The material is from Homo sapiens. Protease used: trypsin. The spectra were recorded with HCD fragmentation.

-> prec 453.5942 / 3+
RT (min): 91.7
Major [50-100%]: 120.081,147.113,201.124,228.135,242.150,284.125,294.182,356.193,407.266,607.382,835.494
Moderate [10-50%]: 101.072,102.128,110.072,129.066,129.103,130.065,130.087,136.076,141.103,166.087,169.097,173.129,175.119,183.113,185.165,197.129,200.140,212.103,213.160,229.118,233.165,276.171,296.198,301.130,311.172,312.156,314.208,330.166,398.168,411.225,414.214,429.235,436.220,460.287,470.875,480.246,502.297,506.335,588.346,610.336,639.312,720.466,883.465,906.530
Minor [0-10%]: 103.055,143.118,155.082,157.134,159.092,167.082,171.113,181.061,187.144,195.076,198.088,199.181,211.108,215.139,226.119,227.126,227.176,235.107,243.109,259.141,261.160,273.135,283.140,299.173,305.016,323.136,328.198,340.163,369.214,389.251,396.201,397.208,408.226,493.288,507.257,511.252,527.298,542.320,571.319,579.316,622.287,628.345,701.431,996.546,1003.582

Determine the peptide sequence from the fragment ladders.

From precursor m/z 453.5942 and charge 3+, the neutral mass comes to 1357.761 Da.

y ions read from the C-terminal end; the starting point is water plus a proton (19.018):
y1 147.113: +128.095 = K
y2 294.182: +147.069 = F
y3 407.266: +113.084 = L/I
y4 506.335: +99.069 = V
y5 607.382: +101.047 = T
y6 720.466: +113.084 = L/I
y7 835.494: +115.028 = D
y8 906.530: +71.036 = A
y9 1003.582: +97.052 = P
The gap from the last y ion to the whole peptide (MH+) is 355.19, which corresponds to unidentified residues

b ladder, read from the N-terminal end, beginning with a proton (1.007):
b? 129.066: +128.059 = maybe Q, or A + G; order not shown
b? 242.150: +113.084 = L/I
b? 356.193: +114.043 = N
b? 639.312: +283.119 = maybe P + W; order not shown

Combined: [128.059]LNPADLTVLFK. These steps give only the mass of each gap. Read L as L or I.

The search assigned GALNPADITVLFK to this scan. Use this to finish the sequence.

The gap of 128.059 is GA, calculated 128.059.
The peptide's calculated mass is 1357.761 Da.

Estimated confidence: secure, 99%
Peak annotations:
120.08: imm. F
294.18: y2+
356.19: b4+
607.38: y5+
284.13: int PAD
228.14: int LN
407.27: y3+
147.11: y1+
201.12: int TV
835.49: y7+
242.15: b3+
506.34: y4+
101.07: a2+
173.13: int TV-CO
129.10: y1-H2O+
436.22: b5-NH3+
130.09: y1-NH3+
314.21: int ITV
183.11: int TV-H2O
129.07: b2+
330.17: int DIT
429.24: int DITV
312.16: int DIT-H2O
639.31: b7+
141.10: int PA-CO
398.17: int NPAD
906.53: y8+
720.47: y6+
197.13: int IT-H2O
169.10: int PA
276.17: y2-H2O+
233.17: int LF-CO
213.16: int VL
502.30: y9++
296.20: int ITV-H2O
200.14: int LN-CO
229.12: int DI
185.17: int VL-CO
212.10: int NP
397.21: int PADI
328.20: a4+
507.26: b6-NH3+
1003.58: y9+
622.29: b7-NH3+
187.14: int IT-CO
215.14: int IT
283.14: int NPA
299.17: int ALN
261.16: int LF
493.29: y9-H2O++